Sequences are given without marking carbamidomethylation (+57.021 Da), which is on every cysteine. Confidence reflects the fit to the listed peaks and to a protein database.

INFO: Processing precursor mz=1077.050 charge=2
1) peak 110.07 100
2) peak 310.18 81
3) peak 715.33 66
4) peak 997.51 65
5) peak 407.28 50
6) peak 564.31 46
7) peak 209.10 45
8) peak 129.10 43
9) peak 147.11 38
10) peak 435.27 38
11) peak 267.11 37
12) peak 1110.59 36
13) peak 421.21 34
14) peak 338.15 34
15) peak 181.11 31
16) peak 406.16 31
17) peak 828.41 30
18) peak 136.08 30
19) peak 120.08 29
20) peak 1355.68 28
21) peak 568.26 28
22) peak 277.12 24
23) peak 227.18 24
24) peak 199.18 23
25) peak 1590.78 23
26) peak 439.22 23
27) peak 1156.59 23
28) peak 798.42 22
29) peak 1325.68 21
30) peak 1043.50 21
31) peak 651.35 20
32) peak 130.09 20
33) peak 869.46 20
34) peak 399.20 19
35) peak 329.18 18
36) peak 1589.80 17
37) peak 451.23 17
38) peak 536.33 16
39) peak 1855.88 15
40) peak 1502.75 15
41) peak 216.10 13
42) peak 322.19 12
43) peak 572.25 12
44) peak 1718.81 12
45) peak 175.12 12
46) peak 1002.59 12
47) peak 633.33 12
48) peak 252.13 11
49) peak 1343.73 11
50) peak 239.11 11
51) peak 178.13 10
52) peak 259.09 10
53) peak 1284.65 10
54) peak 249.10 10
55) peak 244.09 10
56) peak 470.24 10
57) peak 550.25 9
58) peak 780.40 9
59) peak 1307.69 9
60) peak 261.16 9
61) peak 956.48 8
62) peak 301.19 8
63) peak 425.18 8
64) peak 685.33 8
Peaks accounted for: 147.11 y1, 310.18 y2, 439.22 y3, 568.26 y4, 715.33 y5, 828.41 y6, 956.48 y7, 1043.50 y8, 1156.59 y9, 1284.65 y10, 1355.68 y11, 1502.75 y12, 1589.80 y13, 1718.81 y14, 1855.88 y15, 227.18 b2, 435.27 b4, 564.31 b5, 651.35 b6, 798.42 b7, 869.46 b8, 997.51 b9, 1110.59 b10, 1325.68 b12, 129.10 y1-H2O, 130.09 y1-NH3, 421.21 y3-H2O, 550.25 y4-H2O, 633.33 b6-H2O, 780.40 b7-H2O, 1307.69 b12-H2O, 199.18 a2, 407.28 a4, 181.11 internal-AH-CO, 209.10 internal-AH, 216.10 internal-SQ, 239.11 internal-HE-CO, 249.10 internal-HE-H2O, 259.09 internal-EE, 261.16 internal-IF, 267.11 internal-HE, 277.12 internal-FE, 322.19 internal-LAH, 329.18 internal-QLS, 338.15 internal-AHE, 406.16 internal-FEE, 425.18 internal-AHES, 451.23 internal-LAHE, 110.07 immonium H, 120.08 immonium F, 136.08 immonium Y
Candidate peptides:
  ILAHESFAQLSQIFEEYK	very strong
Calculated monoisotopic mass: 2152.0841 Da; Intensity explained: 90%; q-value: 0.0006; Order not shown by the fragments: none

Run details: Species listed for the study: Spodoptera frugiperda and Trichoplusia ni. The sample: strain: Sf21; material: cells; extract: tryptic peptides, high pH reversed-phase prefractionated; method: MaxQuant Andromeda peak list, HCD FTMS. Proteins were cut into peptides with trypsin. Peaks come from MaxQuant's processed lists, in which most multiply charged fragments are given as 1+.